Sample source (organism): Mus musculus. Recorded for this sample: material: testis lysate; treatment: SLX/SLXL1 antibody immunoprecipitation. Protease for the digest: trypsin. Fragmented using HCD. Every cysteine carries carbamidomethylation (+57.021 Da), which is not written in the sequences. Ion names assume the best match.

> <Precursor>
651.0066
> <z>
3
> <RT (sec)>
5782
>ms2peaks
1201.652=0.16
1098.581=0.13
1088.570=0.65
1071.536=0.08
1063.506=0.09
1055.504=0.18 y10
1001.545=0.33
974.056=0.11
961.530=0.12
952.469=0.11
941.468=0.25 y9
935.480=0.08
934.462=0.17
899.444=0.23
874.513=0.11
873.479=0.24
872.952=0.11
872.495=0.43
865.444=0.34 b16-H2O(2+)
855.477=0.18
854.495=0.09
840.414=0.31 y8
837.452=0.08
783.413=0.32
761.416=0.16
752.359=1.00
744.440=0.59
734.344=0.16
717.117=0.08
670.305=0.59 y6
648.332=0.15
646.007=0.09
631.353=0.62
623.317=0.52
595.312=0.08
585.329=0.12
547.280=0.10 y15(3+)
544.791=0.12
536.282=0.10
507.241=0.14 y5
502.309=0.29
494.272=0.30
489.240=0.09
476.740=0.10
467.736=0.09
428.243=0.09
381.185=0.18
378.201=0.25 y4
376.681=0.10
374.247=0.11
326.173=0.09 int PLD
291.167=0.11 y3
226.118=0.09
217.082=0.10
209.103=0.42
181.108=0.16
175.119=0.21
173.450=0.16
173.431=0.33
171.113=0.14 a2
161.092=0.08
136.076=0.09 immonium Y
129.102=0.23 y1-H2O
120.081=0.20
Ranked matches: {"TPLDKDLINTGIYESSGK": "high, 90%"}
Mods: none
Molecular formula: C85H139N21O31
Theoretical neutral mass: 1949.9946 Da
Error: +1.7 ppm
Cleavages seen: 8 of 17
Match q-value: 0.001
Neutral mass: 1949.998 Da
Further peaks fit a co-eluting peptide: HATALEELSEQLEQAKR/3 at m/z 651.67, with 175.119: y1 | 209.103: b2 | 494.272: b5 | 502.309: y4 | 623.317: b6 | 631.353: y5 | 744.440: y6 | 752.359: b7 | 872.495: y7 | 952.469: b9 | 1001.545: y8 | 1088.570: y9 | 1201.652: y10